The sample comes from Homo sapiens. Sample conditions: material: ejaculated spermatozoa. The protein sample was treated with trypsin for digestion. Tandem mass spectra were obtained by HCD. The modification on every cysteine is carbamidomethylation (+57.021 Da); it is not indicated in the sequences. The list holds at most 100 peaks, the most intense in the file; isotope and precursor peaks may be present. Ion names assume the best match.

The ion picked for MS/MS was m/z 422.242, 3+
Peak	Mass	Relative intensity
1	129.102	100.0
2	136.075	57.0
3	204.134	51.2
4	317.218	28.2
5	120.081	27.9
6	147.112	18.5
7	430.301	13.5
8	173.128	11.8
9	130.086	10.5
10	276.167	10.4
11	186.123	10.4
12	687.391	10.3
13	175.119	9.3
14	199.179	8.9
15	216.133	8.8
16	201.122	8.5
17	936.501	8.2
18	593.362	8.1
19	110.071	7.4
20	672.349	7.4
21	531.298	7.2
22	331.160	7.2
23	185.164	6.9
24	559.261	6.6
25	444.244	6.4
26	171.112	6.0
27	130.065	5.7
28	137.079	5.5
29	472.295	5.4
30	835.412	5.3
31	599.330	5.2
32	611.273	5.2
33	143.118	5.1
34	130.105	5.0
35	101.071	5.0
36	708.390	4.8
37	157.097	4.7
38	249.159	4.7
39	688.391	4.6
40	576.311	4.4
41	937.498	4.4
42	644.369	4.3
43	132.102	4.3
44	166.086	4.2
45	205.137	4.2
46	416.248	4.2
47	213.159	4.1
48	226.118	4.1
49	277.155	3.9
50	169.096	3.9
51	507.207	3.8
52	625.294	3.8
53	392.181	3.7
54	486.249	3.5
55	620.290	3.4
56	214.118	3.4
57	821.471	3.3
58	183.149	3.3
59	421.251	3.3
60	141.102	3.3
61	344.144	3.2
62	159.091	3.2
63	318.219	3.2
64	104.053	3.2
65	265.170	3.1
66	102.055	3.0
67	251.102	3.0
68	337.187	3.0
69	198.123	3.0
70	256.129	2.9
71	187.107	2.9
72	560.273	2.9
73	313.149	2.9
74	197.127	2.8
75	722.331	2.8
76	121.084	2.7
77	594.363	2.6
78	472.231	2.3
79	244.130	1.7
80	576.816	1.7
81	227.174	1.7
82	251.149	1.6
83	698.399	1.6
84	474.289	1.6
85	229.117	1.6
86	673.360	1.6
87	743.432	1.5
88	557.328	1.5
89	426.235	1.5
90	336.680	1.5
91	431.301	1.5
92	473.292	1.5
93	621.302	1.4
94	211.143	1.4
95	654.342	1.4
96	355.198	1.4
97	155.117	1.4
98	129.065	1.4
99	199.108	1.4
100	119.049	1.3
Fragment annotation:
147.112	y1 +K
204.134	y2 +G
317.218	y3 +I
430.301	y4 +L
593.362	y5 +Y
708.390	y6 +D
821.471	y7 +I
936.501	y8 +D
576.311	y10 2+ +SK
201.122	b2 +LS
444.244	b4 +KD
557.328	b5 +I
672.349	b6 +D
336.680	b6 2+
835.412	b7 +Y
531.298	b9 2+ +LI
129.102	y1-H2O
130.086	y1-NH3
186.123	y2-H2O
187.107	y2-NH3
426.235	b4-H2O
654.342	b6-H2O
173.128	a2
416.248	a4
313.149	internal SKD-H2O
331.160	internal SKD
344.144	internal DID
392.181	internal IDY
507.207	internal DIDY
136.075	immonium Y
130.105	y1-H2O isotope
137.079	immonium Y isotope
205.137	y2 isotope
318.219	y3 isotope
431.301	y4 isotope
576.816	y10 2+ isotope
594.363	y5 isotope
937.498	y8 isotope
Best candidate: LSKDIDYLIGK - confident, 99%
Matched intensity: 62%
Species: Homo sapiens
Measured neutral mass: 1263.704 Da